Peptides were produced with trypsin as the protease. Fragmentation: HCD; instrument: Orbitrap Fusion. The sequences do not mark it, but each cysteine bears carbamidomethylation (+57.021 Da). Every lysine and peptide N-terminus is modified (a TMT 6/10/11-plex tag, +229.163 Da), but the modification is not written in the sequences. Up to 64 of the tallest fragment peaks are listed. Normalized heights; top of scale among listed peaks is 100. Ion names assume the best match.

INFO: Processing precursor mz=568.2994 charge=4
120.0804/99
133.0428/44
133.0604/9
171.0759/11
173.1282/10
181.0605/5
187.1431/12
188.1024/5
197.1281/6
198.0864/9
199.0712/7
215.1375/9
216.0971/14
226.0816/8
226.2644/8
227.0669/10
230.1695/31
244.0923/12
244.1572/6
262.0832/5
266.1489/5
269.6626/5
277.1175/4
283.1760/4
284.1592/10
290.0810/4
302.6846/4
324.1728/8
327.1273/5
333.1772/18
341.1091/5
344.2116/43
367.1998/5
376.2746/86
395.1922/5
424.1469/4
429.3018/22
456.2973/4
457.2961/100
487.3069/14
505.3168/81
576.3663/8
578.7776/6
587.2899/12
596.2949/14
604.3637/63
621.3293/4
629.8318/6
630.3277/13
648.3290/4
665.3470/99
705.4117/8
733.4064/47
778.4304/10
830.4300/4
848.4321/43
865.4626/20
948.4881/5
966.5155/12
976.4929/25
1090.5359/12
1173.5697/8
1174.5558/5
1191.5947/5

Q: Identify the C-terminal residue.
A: K, that is, lysine.

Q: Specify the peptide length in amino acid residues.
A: Residues: 15.

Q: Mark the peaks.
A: 376.2746 is y1, 505.3168 is y2, 665.3470 is y3, 333.1772 is y3^2, 778.4304 is y4, 865.4626 is y5, 966.5155 is y6, 344.2116 is b1, 457.2961 is b2, 604.3637 is b3, 733.4064 is b4, 848.4321 is b5, 976.4929 is b6, 1090.5359 is b7, 487.3069 is y2-H2O, 244.1572 is y2-H2O^2, 324.1728 is y3-H2O^2, 830.4300 is b5-H2O, 1173.5697 is b8-H2O, 1174.5558 is b8-NH3, 429.3018 is a2, 576.3663 is a3, 705.4117 is a4, 187.1431 is internal-TL-CO, 188.1024 is internal-NT-CO, 197.1281 is internal-TL-H2O, 198.0864 is internal-NT-H2O, 215.1375 is internal-TL, 216.0971 is internal-NT, 244.0923 is internal-DQ, 262.0832 is internal-CE-CO, 277.1175 is internal-FE, 290.0810 is internal-CE, 120.0804 is imm(F), 133.0428 is imm(C(cam)), 230.1695 is cleaved tag

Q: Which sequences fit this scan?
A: NLFEDQNTLTSICEK
ID confidence: 99%

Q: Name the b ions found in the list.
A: b1, b2, b3, b4, b5, b6 and b7.

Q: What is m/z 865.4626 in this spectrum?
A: The peak at m/z 865.4626 is y5: the last 5 residues (SICEK), charge 1+.